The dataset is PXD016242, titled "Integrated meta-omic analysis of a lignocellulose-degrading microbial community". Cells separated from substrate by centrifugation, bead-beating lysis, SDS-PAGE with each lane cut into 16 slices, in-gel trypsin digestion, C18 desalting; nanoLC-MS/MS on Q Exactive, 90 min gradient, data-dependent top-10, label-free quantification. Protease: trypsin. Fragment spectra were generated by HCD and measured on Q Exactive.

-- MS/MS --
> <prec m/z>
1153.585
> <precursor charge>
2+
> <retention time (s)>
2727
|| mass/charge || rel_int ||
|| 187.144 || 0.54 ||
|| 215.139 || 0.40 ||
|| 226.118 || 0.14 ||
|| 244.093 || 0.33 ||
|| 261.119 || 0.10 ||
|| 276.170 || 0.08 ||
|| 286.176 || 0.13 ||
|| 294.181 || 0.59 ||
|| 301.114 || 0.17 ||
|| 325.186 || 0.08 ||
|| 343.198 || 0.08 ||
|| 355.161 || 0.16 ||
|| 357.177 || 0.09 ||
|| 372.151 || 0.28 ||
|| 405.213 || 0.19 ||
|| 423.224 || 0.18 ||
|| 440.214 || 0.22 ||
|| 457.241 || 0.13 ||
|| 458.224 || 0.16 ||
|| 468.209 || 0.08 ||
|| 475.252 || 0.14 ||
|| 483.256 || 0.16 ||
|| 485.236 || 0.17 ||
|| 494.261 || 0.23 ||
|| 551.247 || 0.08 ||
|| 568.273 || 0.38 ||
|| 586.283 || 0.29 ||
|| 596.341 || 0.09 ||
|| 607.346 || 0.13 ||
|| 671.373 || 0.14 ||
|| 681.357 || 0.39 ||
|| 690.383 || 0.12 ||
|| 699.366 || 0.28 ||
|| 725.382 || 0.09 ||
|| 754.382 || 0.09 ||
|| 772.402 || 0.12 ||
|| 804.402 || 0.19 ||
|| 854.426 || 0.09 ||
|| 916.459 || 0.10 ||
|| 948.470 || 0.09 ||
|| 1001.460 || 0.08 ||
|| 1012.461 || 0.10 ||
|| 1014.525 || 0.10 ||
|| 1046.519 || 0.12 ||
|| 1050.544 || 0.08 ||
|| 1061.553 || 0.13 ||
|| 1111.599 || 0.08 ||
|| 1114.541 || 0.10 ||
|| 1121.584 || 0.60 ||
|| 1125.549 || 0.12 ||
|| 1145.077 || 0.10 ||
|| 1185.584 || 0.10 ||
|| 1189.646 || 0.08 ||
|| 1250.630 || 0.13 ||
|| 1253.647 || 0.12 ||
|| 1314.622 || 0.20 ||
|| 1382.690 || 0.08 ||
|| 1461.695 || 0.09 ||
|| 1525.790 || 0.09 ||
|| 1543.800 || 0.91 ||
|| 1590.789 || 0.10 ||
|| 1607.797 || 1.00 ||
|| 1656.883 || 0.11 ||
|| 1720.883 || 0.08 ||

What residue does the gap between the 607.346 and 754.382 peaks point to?
It works out to 147.036, which fits methionine (M) with oxidation (residue mass 147.035).

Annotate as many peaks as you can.
* 1607.797 = y13
* 1543.800 = y13-CH4SO
* 1121.584 = precursor-CH4SO++
* 294.181 = y2
* 187.144 = a2
* 215.139 = b2
* 681.357 = b7-H2O
* 568.273 = b6-H2O
* 244.093 = internal DQ
* 586.283 = b6
* 699.366 = b7
* 372.151 = internal AGDQ
* 494.261 = y4
* 440.214 = b5-H2O
* 804.402 = y13++
* 405.213 = y3-H2O
* 423.224 = y3
* 301.114 = internal GDQ
* 355.161 = internal PQE
* 483.256 = internal PQEK
* 458.224 = b5
* 226.118 = internal PQ
* 671.373 = a7
* 286.176 = b3
* 607.346 = y5
* 1061.553 = y9-CH4SO
* 1046.519 = y18++
* 1125.549 = y9
* 772.402 = y13-CH4SO++
* 1253.647 = y10
* 690.383 = y6-CH4SO
* 1656.883 = y14-CH4SO
* 1012.461 = y8
* 916.459 = y15-NH3++
* 1014.525 = y18-CH4SO++
* 1145.077 = precursor-NH3++
* 596.341 = internal PQEKL
* 725.382 = internal PQEKLE
* 754.382 = y6
* 948.470 = y8-CH4SO
* 357.177 = internal DQL
* 1189.646 = y10-CH4SO
* 1382.690 = y11
* 1720.883 = y14
* 325.186 = b4-H2O
* 276.170 = y2-H2O
* 343.198 = b4

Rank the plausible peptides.
TIAGDQLPQEKLEEM(ox)LAEFK (99%)